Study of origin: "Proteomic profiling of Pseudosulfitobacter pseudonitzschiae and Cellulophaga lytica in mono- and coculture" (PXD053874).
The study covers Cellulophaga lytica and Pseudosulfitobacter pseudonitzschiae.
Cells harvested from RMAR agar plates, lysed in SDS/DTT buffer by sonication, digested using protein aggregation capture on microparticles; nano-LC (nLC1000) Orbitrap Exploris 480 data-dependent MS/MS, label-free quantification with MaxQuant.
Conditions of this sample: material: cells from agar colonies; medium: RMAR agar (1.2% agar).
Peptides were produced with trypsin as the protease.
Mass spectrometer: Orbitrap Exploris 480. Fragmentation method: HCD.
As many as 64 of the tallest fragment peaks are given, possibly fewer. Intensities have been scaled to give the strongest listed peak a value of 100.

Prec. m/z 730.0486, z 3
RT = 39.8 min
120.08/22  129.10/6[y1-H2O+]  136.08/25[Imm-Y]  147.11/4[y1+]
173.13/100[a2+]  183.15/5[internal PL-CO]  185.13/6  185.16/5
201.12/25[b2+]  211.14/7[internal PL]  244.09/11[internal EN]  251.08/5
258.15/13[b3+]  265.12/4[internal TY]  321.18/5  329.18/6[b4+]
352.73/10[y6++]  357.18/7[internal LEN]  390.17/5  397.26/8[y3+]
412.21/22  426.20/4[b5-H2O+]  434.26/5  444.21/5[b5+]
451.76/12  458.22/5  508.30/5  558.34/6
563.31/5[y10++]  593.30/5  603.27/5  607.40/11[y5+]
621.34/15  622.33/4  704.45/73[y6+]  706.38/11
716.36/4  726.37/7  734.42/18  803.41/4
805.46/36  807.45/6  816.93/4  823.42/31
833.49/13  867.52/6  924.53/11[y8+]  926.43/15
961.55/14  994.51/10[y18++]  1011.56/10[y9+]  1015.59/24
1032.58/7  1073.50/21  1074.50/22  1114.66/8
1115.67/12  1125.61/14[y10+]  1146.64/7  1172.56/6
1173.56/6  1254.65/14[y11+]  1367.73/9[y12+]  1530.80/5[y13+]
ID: SLGADITYLENSGYPPLHIK
Confidence in the match: confident, 99%
Formula: C100H154N24O31
Mass error: +1.3 ppm
Matched intensity: 49%
Backbone bonds with an ion: 14 of 19
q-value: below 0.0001